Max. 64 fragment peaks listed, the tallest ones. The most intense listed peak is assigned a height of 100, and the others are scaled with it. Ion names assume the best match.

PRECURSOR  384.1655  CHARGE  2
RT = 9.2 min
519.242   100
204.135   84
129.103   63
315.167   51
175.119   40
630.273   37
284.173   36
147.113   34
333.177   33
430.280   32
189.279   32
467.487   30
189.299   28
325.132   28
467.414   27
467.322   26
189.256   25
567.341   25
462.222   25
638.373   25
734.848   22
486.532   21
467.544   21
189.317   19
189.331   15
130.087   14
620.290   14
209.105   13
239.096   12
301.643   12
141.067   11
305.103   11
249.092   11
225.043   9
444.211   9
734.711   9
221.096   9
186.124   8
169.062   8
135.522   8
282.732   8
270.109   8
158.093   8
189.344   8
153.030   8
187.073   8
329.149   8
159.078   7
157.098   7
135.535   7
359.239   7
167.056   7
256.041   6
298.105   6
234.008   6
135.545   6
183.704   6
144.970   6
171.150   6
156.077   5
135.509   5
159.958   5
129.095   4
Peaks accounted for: y1 +K (147.113), y2 +G (204.135), y3 +E (333.177), y4 +E (462.222), y5 +G (519.242), y6 +T (620.290), b2 +M(+15.99)T (249.092), y1-H2O (129.103), y1-NH3 (130.087), y2-H2O (186.124), y3-H2O (315.167), y4-H2O (444.211), y6-H2O^2+ (301.643), a2 (221.096)
Peptide: M(+15.99)TGEEGK
Conf.: near certain, 99%
Modifications: oxidation on M1
Molecular formula: C29H50N8O14S
Source protein: Telomere-associated protein RIF1 (RIF1, Q5UIP0)
Residues the ladder does not order: none

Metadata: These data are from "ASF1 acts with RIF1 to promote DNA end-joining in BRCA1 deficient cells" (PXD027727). The sample under study is from Homo sapiens. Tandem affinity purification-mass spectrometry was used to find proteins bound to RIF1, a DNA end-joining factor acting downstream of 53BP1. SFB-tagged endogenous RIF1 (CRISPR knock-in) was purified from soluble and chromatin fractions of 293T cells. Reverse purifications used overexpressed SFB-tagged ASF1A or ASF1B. The sample was digested using trypsin. Spectra were recorded on Q Exactive HF using HCD fragmentation.